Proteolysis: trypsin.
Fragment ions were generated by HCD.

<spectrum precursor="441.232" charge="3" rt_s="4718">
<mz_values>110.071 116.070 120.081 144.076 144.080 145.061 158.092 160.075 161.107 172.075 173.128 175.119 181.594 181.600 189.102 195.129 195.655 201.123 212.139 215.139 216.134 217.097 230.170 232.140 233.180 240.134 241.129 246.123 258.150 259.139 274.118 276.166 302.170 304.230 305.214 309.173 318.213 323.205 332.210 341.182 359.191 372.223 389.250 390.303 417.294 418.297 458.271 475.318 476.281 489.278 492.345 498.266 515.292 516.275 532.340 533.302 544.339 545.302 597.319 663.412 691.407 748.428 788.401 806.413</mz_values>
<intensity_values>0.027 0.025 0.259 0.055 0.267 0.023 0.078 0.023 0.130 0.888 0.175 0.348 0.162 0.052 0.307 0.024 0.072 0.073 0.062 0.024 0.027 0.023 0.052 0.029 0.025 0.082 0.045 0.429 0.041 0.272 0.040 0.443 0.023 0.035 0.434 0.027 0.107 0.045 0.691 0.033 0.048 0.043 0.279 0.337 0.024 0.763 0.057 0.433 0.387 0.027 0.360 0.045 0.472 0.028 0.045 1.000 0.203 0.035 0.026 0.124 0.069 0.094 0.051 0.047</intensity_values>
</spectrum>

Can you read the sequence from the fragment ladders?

The 3+ precursor at m/z 441.232 corresponds to a neutral mass of 1320.674 Da.

For the y series, read from the C-terminus and start from water plus a proton (19.018):
y1 175.119: +156.101 = R
y2 276.166: +101.047 = T
y3 389.250: +113.084 = L/I
y4 476.281: +87.031 = S
y5 533.302: +57.021 = G
The whole peptide (MH+) lies 788.38 above the last y ion, matching unidentified residues

b fragments, read from the N-terminus, starting with one proton (1.007):
b1 418.297: +417.290 = L/I with the terminal +304.21
b2 475.318: +57.021 = G

The complement of y 533.302 lies 314.07 from b 475.318: unidentified residues

The steps fix [TMTpro]-LG(314.07 Da)GSLTR, where a mass stands for residues that they leave open. L is written for L/I.

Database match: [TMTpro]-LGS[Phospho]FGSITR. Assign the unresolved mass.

S[Phospho]F accounts for the 314.07 gap (calc. 314.067).
Peptide mass: 1320.676 Da (calculated).

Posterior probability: 99%
Peak assignments: 120.081 is F immonium, 145.061 is internal GS, 158.092 is y1-17, 173.128 is internal SI-28, 175.119 is y1, 195.129 is y3^2, 201.123 is internal SI, 215.139 is internal IT, 258.150 is y5-18^2, 259.139 is y2-17, 276.166 is y2, 302.170 is internal SIT, 305.214 is intact tag, 359.191 is internal GSIT, 372.223 is y3-17, 389.250 is y3, 390.303 is a1, 418.297 is b1, 458.271 is y4-18, 475.318 is b2, 476.281 is y4, 515.292 is y5-18, 516.275 is y5-17, 533.302 is y5, 544.339 is b3-98, 691.407 is b4-98, 748.428 is b5-98, 806.413 is y8-98